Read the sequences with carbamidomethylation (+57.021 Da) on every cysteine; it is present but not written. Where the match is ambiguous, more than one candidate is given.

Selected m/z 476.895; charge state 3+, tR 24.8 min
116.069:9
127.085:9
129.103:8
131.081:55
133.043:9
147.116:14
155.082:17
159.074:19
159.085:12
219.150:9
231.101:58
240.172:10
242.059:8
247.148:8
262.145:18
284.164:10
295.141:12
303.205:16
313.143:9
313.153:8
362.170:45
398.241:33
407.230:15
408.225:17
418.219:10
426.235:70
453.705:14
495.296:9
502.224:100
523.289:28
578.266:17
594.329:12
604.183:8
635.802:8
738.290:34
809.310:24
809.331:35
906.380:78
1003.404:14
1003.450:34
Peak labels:
147.116 → y1
303.205 → y3
418.219 → y4
578.266 → y5
738.290 → y6
809.331 → y7
906.380 → y8
453.705 → y8++
1003.450 → y9
502.224 → y9++
635.802 → y12++
159.074 → b2
313.153 → b4
426.235 → b5
523.289 → b6
129.103 → y1-H2O
295.141 → b4-H2O
408.225 → b5-H2O
131.081 → a2
398.241 → a5
495.296 → a6
127.085 → int. GP-CO
155.082 → int. GP
604.183 → int. PACCN[Deamidated]
133.043 → C(cam) immonium
First choice: SAGPLPPACCN[Deamidated]GVK
Match probability: 0.99
Lower-ranked matches: none
Elemental formula: C59H97N17O20S2; Intensity explained: 72%; Precursor neutral mass: 1427.663 Da; Order taken from the database: S1-A2, G3-P4, G12-V13

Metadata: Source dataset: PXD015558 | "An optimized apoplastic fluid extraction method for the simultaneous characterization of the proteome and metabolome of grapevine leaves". Species: Vitis vinifera. The sample: material: leaf apoplastic fluid; extract: apoplastic proteins, methanol/ammonium acetate precipitated, in-gel trypsin digest. enzyme=trypsin. Measured on TripleTOF 6600.